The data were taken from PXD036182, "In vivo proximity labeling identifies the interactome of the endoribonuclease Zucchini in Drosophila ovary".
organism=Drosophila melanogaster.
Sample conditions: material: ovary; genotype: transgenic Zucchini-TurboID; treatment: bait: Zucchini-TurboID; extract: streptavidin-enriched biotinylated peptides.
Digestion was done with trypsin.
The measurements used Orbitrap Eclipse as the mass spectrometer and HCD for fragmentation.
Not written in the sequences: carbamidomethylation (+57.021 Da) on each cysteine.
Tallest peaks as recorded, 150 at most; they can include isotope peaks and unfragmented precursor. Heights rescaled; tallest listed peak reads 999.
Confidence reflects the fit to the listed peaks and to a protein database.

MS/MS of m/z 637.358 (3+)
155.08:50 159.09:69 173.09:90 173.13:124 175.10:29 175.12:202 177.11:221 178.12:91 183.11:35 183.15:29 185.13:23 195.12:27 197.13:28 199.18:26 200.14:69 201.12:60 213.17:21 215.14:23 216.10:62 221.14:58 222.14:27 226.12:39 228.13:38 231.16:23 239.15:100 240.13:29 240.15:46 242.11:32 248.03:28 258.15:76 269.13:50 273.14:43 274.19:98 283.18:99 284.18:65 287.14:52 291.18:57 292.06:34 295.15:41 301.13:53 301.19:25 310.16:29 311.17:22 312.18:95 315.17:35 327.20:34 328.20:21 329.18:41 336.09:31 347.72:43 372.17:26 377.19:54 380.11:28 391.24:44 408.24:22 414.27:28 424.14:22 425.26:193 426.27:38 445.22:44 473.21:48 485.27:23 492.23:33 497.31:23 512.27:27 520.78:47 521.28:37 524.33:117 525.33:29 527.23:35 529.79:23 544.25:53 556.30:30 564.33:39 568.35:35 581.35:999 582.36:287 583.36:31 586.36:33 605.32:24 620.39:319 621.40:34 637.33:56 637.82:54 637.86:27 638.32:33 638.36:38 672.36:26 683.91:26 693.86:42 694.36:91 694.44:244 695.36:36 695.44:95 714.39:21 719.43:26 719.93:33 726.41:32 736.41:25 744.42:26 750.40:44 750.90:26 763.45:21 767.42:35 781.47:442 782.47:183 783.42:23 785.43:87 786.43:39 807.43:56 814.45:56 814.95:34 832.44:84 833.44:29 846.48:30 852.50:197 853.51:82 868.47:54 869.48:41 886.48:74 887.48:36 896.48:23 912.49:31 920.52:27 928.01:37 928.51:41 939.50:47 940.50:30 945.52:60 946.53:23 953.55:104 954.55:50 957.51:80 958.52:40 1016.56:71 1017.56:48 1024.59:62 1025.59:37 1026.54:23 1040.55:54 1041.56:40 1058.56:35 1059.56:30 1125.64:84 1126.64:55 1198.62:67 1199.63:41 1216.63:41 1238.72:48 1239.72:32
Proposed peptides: {"ATNWAKLTATASLGVIHR": "99%"}
Elemental formula: C85H140N26O24; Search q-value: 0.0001; Source protein: 26S proteasome non-ATPase regulatory subunit 1 (Rpn2, Q9V3P6); Location: 411-428; Protein's organism: Drosophila melanogaster; Order taken from the database: A1-T2
Fragment ions:
y1	175.12
y2	312.18
y3	425.26
y4	524.33
y5	581.35
y5 2+	291.18
y6	694.44
y6 2+	347.72
y7	781.47
y7 2+	391.24
y8	852.50
y9	953.55
y10	1024.59
y11	1125.64
y12	1238.72
y13 2+	683.91
y14 2+	719.43
b2	173.09
b3	287.14
b4	473.21
b5	544.25
b7	785.43
b8	886.48
b9	957.51
b10	1058.56
b10 2+	529.79
b12	1216.63
y2-NH3	295.15
y3-NH3	408.24
y5-NH3	564.33
y7-H2O	763.45
b2-H2O	155.08
b3-H2O	269.13
b5-NH3	527.23
b7-H2O	767.42
b9-H2O	939.50
b10-H2O	1040.55
b10-H2O 2+	520.78
b11-H2O 2+	556.30
b12-H2O	1198.62
a4	445.22
int SL-CO	173.13
int SL-H2O	183.11
int LT-H2O	197.13
int AK	200.14
int SL	201.12
int LT	215.14
int TN	216.10
int SLG-H2O	240.13
int SLG	258.15
int NW-CO	273.14
int NW	301.13
int ASLG	329.18
int NWA	372.17
int AKLT	414.27
imm(W)	159.09
y3 M+1	426.27
b10-H2O 2+ M+1	521.28
y4 M+1	525.33
y5 M+1	582.36
y5 M+2	583.36
y6 M+1	695.44
y14 2+ M+1	719.93
y7 M+1	782.47
b7 M+1	786.43
y8 M+1	853.51
b8 M+1	887.48
b9-H2O M+1	940.50
y9 M+1	954.55
b9 M+1	958.52
y10 M+1	1025.59
b10-H2O M+1	1041.56
b10 M+1	1059.56
y11 M+1	1126.64
b12-H2O M+1	1199.63
y12 M+1	1239.72